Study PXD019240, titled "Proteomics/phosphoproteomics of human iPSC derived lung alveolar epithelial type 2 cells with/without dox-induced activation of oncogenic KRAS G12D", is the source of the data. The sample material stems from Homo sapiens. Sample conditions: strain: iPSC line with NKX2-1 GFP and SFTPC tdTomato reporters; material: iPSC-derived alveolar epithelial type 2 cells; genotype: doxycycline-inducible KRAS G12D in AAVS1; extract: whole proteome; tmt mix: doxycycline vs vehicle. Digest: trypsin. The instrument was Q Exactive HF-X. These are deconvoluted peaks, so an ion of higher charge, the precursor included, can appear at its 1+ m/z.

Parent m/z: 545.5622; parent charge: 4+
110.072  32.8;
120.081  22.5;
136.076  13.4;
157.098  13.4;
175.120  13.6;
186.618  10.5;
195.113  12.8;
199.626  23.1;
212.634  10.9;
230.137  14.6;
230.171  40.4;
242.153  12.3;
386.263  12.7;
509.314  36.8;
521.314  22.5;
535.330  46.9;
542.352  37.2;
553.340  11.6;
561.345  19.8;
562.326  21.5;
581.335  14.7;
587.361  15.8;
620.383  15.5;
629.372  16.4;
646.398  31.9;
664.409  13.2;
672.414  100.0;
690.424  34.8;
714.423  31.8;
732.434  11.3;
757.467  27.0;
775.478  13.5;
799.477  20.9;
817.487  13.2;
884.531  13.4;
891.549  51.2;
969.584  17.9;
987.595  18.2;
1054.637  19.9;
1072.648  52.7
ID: SPK[+229.1629]LFYADHPFIFLVR - outside chance
Marked peaks:
| m/z | ion |
|---|---|
| 175.12 | y1 |
| 891.55 | y7 |
| 542.35 | b3 |
| 157.10 | a2 |
| 110.07 | immonium H |
| 120.08 | immonium F |
| 136.08 | immonium Y |
| 230.17 | whole tag |